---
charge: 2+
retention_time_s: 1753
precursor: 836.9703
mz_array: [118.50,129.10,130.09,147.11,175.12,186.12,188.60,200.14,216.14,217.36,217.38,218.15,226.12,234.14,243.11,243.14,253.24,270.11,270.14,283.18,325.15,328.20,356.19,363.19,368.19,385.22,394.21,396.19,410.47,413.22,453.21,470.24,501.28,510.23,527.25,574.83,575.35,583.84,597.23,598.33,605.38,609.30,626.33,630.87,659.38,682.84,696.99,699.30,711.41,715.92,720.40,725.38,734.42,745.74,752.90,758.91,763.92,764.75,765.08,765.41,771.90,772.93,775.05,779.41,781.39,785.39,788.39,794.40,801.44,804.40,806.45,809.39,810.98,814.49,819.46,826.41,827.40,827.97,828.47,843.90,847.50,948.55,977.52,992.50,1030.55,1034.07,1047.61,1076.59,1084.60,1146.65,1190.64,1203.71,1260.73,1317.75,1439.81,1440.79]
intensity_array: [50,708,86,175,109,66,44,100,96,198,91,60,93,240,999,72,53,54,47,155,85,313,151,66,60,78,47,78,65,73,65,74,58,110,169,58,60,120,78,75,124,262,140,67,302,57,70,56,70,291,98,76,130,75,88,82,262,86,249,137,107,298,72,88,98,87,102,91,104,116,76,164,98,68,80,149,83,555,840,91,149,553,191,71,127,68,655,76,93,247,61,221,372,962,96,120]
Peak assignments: 129.10 = y1-H2O, 130.09 = y1-NH3, 147.11 = y1, 216.14 = y2-H2O, 234.14 = y2, 243.11 = b3, 328.20 = a4, 356.19 = b4, 385.22 = a5, 396.19 = b5-NH3, 413.22 = b5, 453.21 = b6-NH3, 470.24 = b6, 501.28 = internal-ERSK, 510.23 = b7-NH3, 527.25 = b7, 598.33 = a8, 605.38 = y5, 609.30 = b8-NH3, 626.33 = b8, 630.87 = y12++, 659.38 = y13++, 711.41 = b15-H2O++, 715.92 = y14++, 720.40 = b15++, 725.38 = b9, 734.42 = y6, 763.92 = b16++, 772.93 = y15++, 801.44 = y16++, 827.97 = parent-H2O++, 828.47 = parent-NH3++, 847.50 = y7, 948.55 = y8, 1047.61 = y9, 1203.71 = y11, 1260.73 = y12, 1317.75 = y13, 1439.81 = b15
Candidate: AGNLGGGVVTIERSKSK (99%)
Mods: none
Elemental formula: C70H125N23O24
Error: -0.4 ppm
Backbone bonds with an ion: 14 of 16
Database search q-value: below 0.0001
Organism: Mus musculus
Order taken from the database: R13-K15

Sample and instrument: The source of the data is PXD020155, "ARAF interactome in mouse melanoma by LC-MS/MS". The analysed material came from Mus musculus. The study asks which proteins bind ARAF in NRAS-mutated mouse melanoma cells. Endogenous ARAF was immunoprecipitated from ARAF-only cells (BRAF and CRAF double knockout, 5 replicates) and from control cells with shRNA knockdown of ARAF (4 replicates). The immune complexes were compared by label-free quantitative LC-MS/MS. The sample: strain: NRAS-mutated mouse melanoma cells; material: cultured melanoma cells; medium: HAM F-12 with 10% fetal bovine serum; extract: anti-ARAF immunoprecipitation, on-bead tryptic digest. Cleavage enzyme: trypsin. Acquisition: HCD on Q Exactive HF-X.